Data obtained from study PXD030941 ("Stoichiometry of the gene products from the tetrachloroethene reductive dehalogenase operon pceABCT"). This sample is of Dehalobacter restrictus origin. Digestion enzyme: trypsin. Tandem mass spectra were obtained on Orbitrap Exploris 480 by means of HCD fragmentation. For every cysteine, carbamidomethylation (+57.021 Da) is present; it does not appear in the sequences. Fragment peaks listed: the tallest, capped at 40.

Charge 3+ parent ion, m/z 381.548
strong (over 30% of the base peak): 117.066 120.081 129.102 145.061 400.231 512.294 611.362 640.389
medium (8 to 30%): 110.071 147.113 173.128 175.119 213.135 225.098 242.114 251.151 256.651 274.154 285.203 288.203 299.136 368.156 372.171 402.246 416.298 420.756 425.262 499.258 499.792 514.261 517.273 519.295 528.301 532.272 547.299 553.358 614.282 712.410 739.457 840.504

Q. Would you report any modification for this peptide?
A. No modifications to list.

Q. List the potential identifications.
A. KSGGTTVSHLR
Confidence in the match: almost certain, 99%

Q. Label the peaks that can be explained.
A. 110.071 (imm. H); 175.119 (y1); 213.135 (y3^2); 256.651 (y4^2); 288.203 (y2); 425.262 (y3); 499.258 (y10-NH3^2); 512.294 (y4); 514.261 (b6-H2O); 532.272 (b6); 611.362 (y5); 712.410 (y6)

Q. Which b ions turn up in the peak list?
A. b6.

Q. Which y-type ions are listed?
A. y1, y2, y3, y4, y5 and y6.